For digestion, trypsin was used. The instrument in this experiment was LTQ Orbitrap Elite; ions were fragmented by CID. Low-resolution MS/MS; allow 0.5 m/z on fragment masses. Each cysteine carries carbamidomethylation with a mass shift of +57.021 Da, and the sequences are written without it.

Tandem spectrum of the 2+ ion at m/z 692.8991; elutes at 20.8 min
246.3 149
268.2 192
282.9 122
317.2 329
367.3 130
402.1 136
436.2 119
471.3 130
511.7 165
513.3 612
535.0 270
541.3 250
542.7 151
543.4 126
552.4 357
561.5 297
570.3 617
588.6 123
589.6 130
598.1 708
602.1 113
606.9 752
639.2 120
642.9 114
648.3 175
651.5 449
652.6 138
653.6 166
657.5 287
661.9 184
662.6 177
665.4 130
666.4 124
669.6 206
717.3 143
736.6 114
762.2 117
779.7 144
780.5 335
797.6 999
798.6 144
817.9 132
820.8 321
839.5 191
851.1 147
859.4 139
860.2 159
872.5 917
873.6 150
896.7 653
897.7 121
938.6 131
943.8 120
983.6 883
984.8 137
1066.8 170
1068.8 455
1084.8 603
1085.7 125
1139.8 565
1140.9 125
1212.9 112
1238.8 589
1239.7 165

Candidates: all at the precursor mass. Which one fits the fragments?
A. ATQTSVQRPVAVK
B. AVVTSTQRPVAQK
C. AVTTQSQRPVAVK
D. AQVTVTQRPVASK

Chosen: A (ATQTSVQRPVAVK). Compare the matched b and y ions: 20 for A, 3 for B, 13 for C and 3 for D.

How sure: firm, 99%
Marked peaks: 246.3 [y2]; 317.2 [y3]; 471.3 [b5-H2O]; 513.3 [y5]; 570.3 [b6-H2O or b11²⁺]; 606.9 [y11²⁺]; 657.5 [y12²⁺]; 669.6 [y6]; 797.6 [y7]; 798.6 [y7 isotope]; 872.5 [b8]; 873.6 [b8 isotope]; 896.7 [y8]; 897.7 [y8 isotope]; 983.6 [y9]; 984.8 [y9 isotope]; 1066.8 [y10-H2O]; 1068.8 [b10]; 1084.8 [y10]; 1085.7 [y10 isotope]; 1139.8 [b11]; 1140.9 [b11 isotope]; 1212.9 [y11]; 1238.8 [b12]; 1239.7 [b12 isotope]